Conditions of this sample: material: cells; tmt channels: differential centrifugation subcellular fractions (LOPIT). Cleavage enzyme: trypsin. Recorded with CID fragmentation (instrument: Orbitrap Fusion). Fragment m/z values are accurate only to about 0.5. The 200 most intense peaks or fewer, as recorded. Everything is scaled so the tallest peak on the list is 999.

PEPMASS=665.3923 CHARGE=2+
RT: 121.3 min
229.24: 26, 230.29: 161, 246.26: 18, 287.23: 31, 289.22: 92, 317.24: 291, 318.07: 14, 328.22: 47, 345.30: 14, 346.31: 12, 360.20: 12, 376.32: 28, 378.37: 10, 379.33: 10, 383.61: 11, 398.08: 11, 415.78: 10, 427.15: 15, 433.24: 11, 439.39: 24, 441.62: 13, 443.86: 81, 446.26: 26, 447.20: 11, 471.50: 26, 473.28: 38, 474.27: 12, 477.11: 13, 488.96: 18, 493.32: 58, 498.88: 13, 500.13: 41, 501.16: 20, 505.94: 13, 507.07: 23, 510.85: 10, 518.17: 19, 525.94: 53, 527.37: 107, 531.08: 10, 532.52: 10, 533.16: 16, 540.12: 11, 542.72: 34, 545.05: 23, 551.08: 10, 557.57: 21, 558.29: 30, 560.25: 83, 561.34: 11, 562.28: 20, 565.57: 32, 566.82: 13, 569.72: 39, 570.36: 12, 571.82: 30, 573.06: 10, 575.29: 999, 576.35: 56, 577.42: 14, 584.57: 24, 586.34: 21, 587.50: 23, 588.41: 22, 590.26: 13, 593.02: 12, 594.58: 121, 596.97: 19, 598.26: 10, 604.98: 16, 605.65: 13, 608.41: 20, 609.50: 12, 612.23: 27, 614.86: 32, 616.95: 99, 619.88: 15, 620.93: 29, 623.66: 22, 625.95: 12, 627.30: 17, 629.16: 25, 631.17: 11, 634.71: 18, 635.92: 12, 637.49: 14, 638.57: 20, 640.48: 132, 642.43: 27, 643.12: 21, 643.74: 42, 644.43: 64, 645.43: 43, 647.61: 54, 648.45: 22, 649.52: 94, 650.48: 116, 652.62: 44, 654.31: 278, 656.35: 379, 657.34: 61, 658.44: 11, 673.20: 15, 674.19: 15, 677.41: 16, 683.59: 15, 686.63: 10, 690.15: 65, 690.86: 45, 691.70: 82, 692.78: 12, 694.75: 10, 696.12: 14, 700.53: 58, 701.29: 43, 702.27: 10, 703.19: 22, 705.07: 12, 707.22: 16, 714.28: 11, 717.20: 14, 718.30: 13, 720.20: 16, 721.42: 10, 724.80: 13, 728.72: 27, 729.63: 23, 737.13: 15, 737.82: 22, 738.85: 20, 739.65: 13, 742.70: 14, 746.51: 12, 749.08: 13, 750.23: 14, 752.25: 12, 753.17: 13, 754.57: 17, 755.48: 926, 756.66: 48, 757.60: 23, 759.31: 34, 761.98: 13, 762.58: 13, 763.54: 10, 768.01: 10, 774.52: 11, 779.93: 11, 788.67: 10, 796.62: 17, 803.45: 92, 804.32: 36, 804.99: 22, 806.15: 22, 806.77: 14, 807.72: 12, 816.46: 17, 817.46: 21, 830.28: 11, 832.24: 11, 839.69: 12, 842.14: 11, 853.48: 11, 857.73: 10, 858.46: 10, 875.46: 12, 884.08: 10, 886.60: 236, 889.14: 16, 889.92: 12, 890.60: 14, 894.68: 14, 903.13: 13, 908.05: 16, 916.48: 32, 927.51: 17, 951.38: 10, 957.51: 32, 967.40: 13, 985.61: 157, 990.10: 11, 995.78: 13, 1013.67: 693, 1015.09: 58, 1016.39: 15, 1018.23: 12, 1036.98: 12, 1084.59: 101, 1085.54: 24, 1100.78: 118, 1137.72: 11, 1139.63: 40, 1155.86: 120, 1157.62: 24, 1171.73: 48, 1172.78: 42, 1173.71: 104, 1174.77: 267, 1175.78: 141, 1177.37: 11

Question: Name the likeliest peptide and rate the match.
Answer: [TMT6plex]-SPLLDMVVAR
Certainty: secure
Not ruled out: none in contention

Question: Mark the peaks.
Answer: 229.24 -> y2-NH3, 289.22 -> a1, 317.24 -> b1, 328.22 -> y3-NH3, 527.37 -> b3, 575.29 -> y5, 576.35 -> y5 isotope, 640.48 -> b4, 656.35 -> p-H2O++, 755.48 -> b5, 756.66 -> b5 isotope, 803.45 -> y7, 804.32 -> y7 isotope, 886.60 -> b6, 916.48 -> y8, 985.61 -> b7, 1013.67 -> y9, 1084.59 -> b8, 1085.54 -> b8 isotope

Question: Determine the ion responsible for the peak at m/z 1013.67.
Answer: The ion at m/z 1013.67 is y9, corresponding to the last 9 residues (PLLDMVVAR), charge 1+.